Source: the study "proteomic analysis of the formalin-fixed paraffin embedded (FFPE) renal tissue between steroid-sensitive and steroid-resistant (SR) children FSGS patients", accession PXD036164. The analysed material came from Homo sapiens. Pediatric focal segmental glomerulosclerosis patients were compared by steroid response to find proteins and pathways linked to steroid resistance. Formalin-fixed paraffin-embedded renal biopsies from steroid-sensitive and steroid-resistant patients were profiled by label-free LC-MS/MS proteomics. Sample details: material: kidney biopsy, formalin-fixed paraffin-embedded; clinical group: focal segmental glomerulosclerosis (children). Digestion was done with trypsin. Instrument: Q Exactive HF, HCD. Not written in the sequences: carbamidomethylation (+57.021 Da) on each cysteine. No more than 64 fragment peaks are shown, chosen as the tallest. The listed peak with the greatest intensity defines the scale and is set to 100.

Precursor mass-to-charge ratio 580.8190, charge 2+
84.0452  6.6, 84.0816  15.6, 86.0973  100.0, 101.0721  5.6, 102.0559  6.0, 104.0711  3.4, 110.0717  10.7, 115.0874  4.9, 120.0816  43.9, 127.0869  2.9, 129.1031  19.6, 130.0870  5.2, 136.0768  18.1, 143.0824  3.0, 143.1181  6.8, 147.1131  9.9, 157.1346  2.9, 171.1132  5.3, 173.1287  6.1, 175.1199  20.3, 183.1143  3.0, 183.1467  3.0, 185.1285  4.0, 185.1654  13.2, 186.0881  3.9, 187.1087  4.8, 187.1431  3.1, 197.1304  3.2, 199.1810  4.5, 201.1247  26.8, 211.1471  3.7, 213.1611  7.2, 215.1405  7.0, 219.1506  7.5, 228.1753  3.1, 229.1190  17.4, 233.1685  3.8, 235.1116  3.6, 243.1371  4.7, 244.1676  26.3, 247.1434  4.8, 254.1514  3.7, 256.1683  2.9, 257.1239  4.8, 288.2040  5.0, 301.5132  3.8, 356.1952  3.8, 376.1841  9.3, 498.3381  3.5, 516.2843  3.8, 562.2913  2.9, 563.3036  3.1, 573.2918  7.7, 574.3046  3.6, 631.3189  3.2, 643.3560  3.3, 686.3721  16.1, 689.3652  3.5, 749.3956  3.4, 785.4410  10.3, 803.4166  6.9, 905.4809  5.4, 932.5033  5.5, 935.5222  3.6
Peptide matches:
  DLFVIVDDPK (prob. 99%)
PTMs: none; Elemental formula: C54H85N11O17; Calculated mass: 1159.6125 Da; Error: +9.4 ppm; Explained intensity: 60%; Bond coverage: 6 of 9; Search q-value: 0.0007; From protein: Sorting nexin-30 (SNX30, Q5VWJ9); Organism: Homo sapiens
Marked peaks: {"84.0816": "imm. K-NH3", "86.0973": "imm. L/I", "120.0816": "imm. F", "129.1031": "y1-H2O", "130.0870": "y1-NH3", "147.1131": "y1", "185.1654": "internal-VI-CO", "201.1247": "a2", "213.1611": "internal-VI", "219.1506": "internal-FV-CO", "229.1190": "b2", "244.1676": "y2", "247.1434": "internal-FV", "376.1841": "b3", "573.2918": "y5", "686.3721": "y6", "785.4410": "y7", "932.5033": "y8"}